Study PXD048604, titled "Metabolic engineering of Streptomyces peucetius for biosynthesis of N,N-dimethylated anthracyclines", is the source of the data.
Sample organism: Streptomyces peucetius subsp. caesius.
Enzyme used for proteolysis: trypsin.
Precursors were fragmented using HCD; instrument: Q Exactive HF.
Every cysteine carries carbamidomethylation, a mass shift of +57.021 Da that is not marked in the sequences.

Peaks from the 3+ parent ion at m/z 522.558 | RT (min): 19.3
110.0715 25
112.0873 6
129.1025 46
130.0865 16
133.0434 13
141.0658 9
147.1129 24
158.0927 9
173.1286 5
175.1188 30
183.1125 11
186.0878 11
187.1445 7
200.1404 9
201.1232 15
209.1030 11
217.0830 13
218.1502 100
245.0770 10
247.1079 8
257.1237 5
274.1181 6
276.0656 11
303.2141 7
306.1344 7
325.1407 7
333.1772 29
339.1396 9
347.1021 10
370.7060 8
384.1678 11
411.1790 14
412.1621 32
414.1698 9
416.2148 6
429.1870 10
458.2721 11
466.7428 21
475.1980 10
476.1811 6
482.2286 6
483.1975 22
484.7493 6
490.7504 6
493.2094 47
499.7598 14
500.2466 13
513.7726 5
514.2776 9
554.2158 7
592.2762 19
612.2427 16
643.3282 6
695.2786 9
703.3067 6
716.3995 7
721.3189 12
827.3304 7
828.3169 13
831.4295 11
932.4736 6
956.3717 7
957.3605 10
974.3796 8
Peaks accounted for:
- 110.0715: immonium H
- 129.1025: y1-H2O
- 130.0865: y1-NH3
- 133.0434: immonium C(cam)
- 147.1129: y1
- 200.1404: y2-H2O
- 201.1232: y2-NH3
- 209.1030: internal HA
- 217.0830: internal TD
- 218.1502: y2
- 245.0770: internal DE
- 247.1079: y4++
- 274.1181: b2-H2O
- 276.0656: internal CN[Deamidated]
- 306.1344: b5-H2O++
- 333.1772: y3
- 347.1021: internal CN[Deamidated]A
- 411.1790: b3-H2O
- 412.1621: b3-NH3
- 414.1698: b7-H2O++
- 429.1870: b3
- 475.1980: y4-H2O
- 476.1811: y4-NH3
- 483.1975: b4-NH3
- 493.2094: y4
- 592.2762: y5
- 612.2427: b5-NH3
- 703.3067: y6-H2O
- 721.3189: y6
- 827.3304: b7-H2O
- 828.3169: b7-NH3
- 956.3717: b8-H2O
- 957.3605: b8-NH3
- 974.3796: b8
Candidate: QYHAETDEVCN[Deamidated]AK, 99%
Monoisotopic mass: 1564.6464 Da | Matched intensity: 68% | Bond coverage: 7 of 12 | Measured neutral mass: 1564.652 Da